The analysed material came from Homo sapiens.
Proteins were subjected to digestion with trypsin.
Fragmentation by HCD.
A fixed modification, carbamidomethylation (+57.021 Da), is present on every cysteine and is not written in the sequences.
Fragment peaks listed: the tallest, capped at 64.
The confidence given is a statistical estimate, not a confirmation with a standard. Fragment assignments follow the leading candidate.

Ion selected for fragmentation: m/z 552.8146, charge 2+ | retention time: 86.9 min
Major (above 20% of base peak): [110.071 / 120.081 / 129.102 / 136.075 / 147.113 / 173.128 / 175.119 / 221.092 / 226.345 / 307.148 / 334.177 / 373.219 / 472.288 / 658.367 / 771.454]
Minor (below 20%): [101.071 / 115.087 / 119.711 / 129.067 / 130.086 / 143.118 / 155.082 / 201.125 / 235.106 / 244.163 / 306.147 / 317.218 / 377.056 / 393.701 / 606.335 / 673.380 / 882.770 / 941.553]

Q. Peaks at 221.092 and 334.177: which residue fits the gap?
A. The gap comes to 113.085. The residue that fits is leucine or isoleucine (L/I), residue mass 113.084.

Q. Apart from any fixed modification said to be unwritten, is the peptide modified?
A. No, none.

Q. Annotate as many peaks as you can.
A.
mz,ion
175.12,y1
373.22,y3
472.29,y4
658.37,y5
771.45,y6
941.55,y8
221.09,b2
334.18,b3
136.08,immonium Y

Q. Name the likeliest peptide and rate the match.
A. YGLIWVPTR
Match probability: 99%
Could also be: n/a

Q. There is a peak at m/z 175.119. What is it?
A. What appears at m/z 175.119 is y1, namely the last residue (R), charge 1+.

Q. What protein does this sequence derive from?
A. Putative transmembrane protein INAFM1 (INAFM1, C9JVW0), residues 51 to 59.

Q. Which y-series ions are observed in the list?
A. y1, y3, y4, y5, y6 and y8.